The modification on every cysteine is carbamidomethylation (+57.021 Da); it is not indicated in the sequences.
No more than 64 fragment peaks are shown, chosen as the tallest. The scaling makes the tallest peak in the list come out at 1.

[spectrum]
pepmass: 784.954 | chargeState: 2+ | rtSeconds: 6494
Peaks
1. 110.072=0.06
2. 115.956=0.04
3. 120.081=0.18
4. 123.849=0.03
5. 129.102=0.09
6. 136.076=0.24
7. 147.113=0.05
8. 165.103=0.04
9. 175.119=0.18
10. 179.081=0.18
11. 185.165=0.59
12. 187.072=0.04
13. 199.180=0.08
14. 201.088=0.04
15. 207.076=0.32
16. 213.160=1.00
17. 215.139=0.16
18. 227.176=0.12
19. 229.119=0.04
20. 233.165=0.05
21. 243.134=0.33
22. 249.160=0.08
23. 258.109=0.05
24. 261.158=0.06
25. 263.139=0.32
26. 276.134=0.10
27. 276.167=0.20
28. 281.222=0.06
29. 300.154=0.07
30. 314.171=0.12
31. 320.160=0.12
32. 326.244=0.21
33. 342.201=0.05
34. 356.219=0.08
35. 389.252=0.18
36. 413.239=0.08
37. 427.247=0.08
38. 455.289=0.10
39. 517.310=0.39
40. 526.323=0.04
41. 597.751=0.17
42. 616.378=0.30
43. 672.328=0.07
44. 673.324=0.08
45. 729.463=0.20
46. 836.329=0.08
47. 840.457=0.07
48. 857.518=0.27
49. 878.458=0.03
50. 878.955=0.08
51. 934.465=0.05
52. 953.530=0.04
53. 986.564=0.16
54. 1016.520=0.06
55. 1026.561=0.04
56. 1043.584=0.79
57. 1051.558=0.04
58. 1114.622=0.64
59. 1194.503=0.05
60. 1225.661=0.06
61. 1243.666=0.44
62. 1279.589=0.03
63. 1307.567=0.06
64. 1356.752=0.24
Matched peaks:
y1 +R: 175.119
y2 +T: 276.167
y3 +L: 389.252
y4 +Q: 517.310
y5 +V: 616.378
y6 +L: 729.463
y7 +Q: 857.518
y8 +E: 986.564
y9 +G: 1043.584
y10 +A: 1114.622
y11 +E: 1243.666
y12 +L: 1356.752
b2 +VL: 213.160
b3 +L: 326.244
b4 +E: 455.289
b5 +A: 526.323
b9: 953.530
y9-NH3: 1026.561
y11-H2O: 1225.661
a2: 185.165
int. GE: 187.072
int. LL-CO: 199.180
int. EA: 201.088
int. LT: 215.139
int. LL: 227.176
int. LE: 243.134
int. EQ: 258.109
int. LEA: 314.171
int. LLE: 356.219
Likeliest peptide: VLLEAGEQLVQLTR
Confidence in the match: 0.99
Calculated mass: 1567.8934 Da
Cleavages seen: 12 of 13
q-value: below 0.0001
Observed mass: 1567.893 Da
Order taken from the database: V1-L2

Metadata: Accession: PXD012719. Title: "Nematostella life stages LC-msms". The sample was sourced from Nematostella vectensis. Proteins were cut into peptides with trypsin. Precursors were fragmented using HCD; instrument: Q Exactive.